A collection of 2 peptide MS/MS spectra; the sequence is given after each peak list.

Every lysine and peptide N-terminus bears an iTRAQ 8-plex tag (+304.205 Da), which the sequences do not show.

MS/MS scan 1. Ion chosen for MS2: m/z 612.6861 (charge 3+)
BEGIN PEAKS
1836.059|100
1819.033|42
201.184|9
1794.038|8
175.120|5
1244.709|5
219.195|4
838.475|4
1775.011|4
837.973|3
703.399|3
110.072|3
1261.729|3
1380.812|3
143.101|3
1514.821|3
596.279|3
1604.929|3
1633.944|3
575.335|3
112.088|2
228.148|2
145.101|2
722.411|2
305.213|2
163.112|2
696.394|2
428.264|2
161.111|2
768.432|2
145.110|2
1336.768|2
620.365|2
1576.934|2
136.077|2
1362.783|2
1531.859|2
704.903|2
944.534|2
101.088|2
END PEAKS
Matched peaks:
175.120	y1+
428.264	y4+
575.335	y5+
703.399	y6+
944.534	y9+
1261.729	b9+
704.903	b10++
1604.929	b12+
1244.709	b9-NH3+
696.394	b10-NH3++
1576.934	a12+
1836.059	prec+
112.088	R-NH3 immonium
305.213	intact tag
Top candidate: TRSSRAGLQFPVGR
Confidence in the match: 0.90
Could also be: none found
Molecular formula: C72[13C]7H134N27[15N]O22
Share of listed intensity explained: 53%

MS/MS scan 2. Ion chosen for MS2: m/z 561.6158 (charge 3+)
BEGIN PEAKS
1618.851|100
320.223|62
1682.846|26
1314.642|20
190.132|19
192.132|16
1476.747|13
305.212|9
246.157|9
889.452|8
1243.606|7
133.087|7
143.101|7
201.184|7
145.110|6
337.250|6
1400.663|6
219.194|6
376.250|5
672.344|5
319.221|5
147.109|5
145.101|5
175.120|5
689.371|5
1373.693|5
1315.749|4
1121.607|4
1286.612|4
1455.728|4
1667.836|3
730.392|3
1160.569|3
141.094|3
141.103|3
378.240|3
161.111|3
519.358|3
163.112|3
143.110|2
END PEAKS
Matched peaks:
175.120	y1+
246.157	y2+
689.371	y6+
889.452	y8+
1160.569	y11+
376.250	b1+
672.344	y6-NH3+
1243.606	y12-CH4SO+
1373.693	b11-CH4SO+
1682.846	prec+
305.212	intact tag
Top candidate: AM(ox)AAEAEASREAR
Confidence in the match: 0.90
Could also be: none found
Molecular formula: C60[13C]7H115N22[15N]O25S
Share of listed intensity explained: 21%

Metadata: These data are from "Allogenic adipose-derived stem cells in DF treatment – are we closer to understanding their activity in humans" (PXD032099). Organism(s): Homo sapiens. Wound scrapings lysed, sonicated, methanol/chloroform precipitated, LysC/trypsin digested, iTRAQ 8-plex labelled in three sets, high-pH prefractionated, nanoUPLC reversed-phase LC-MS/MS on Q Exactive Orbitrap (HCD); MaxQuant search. enzyme=trypsin. Instrument = Q Exactive. Processing: isotope clusters collapsed and converted to charge 1; other peaks left as measured.